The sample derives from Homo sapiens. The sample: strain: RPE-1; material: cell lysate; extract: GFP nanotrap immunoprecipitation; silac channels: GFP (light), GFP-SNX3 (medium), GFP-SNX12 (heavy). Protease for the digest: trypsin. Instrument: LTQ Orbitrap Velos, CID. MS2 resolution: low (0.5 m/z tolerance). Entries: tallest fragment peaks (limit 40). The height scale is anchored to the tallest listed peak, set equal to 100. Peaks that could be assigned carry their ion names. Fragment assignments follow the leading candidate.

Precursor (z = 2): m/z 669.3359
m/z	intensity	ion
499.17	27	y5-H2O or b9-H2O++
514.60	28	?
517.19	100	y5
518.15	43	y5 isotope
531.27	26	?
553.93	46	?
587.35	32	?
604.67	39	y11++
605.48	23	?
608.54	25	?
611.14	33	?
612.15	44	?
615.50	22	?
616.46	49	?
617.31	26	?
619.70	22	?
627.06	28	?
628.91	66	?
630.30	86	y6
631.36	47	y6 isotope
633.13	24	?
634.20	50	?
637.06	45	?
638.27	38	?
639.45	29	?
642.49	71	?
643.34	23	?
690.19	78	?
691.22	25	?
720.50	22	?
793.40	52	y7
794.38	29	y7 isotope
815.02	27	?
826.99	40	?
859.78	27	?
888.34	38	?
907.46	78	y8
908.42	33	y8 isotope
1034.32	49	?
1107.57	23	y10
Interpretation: ETAENYLGHTAK(+4)
Confidence in the match: 0.99
Runners-up: none found
Theoretical neutral mass: 1336.6561 Da
Precursor error: +0.9 ppm
Matched intensity: 35%
Bond coverage: 6 of 11
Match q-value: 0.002
Measured neutral mass: 1336.657 Da
Residues the ladder does not order: A3-E4, G8-K12